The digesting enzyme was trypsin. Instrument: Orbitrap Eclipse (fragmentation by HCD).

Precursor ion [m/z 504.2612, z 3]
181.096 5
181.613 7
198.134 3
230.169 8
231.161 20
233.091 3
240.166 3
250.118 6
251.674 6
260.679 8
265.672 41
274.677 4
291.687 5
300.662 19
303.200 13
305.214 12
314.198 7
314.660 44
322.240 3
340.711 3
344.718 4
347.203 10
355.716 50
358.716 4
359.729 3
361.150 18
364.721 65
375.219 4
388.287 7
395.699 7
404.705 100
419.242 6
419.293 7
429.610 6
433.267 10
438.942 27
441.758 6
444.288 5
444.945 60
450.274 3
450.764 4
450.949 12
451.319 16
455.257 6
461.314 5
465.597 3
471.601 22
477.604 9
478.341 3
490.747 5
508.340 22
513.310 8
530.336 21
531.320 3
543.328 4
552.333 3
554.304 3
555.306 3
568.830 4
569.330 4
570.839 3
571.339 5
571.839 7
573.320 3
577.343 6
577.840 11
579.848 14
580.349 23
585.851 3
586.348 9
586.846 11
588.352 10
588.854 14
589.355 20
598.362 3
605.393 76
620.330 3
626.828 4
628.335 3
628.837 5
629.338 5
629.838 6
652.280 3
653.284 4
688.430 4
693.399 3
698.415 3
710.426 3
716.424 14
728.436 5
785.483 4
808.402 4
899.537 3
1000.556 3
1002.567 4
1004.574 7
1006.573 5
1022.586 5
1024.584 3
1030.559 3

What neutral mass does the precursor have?
1509.762 Da, found by subtracting 1.00728 from the m/z and multiplying the difference by 3.

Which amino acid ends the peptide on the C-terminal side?
Lysine, i.e. K.

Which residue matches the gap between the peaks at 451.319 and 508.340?
Delta = 57.021; match: glycine (G) (residue mass 57.021).

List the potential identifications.
1) [+304.2071]-RS[+79.9663]PT[+79.9663]PGK[+304.2071] - 0.99

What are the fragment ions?
b1++ (231.161) | b2-H3PO4++ (265.672) | y3++ (303.200) | whole tag (305.214) | b3-H3PO4++ (314.198) | b2++ (314.660) | y4-H3PO4++ (344.718) | b4-H3PO4++ (404.705) | y1 (451.319) | b1 (461.314) | precursor-H3PO4+++ (471.601) | y2 (508.340) | b2-H3PO4 (530.336) | y3 (605.393) | y4-H3PO4 (688.430) | y5-H3PO4 (785.483) | b4-H3PO4 (808.402)

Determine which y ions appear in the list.
y1, y2 and y3.